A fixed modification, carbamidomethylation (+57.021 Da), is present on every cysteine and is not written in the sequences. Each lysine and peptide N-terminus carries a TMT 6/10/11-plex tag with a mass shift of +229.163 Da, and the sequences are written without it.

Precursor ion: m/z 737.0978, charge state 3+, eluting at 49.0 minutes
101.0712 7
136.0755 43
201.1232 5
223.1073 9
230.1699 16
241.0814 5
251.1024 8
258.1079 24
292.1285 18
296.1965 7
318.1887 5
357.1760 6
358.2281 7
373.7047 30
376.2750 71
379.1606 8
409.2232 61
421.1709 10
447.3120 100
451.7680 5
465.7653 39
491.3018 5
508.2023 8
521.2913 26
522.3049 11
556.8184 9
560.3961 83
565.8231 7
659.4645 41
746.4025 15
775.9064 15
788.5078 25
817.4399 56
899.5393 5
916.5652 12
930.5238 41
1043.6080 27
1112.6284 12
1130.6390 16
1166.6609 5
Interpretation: QYPQAILSYQEVIAK
Est. probability: 0.90
PTMs: only the fixed ones | Explained intensity: 78% | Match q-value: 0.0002 | Source protein: Tol-pal system protein YbgF (ygbF, A0A6P1ZIG2) | Position in protein: 202-216 | Species: Oceanidesulfovibrio marinus
Fragment annotation:
  101.0712 Q immonium
  136.0755 Y immonium
  201.1232 int LS
  223.1073 int SY-CO
  230.1699 tag ion
  251.1024 int SY
  258.1079 int QE
  292.1285 int YQ
  357.1760 int QEV
  358.2281 b1
  376.2750 y1
  379.1606 int SYQ
  421.1709 int YQE
  447.3120 y2
  508.2023 int SYQE
  521.2913 b2
  560.3961 y3
  659.4645 y4
  746.4025 b4
  788.5078 y5
  817.4399 b5
  899.5393 y6-NH3
  916.5652 y6
  930.5238 b6
  1043.6080 b7
  1112.6284 b8-H2O
  1130.6390 b8
  1166.6609 y8

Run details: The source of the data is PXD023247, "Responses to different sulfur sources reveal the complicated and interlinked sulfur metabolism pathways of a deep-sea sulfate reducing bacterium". The analysed material came from Oceanidesulfovibrio marinus. Conditions of this sample: run type: fraction series; strain: CS1; material: cells. Enzyme used for proteolysis: trypsin. MS/MS on Q Exactive Plus, fragmentation by HCD.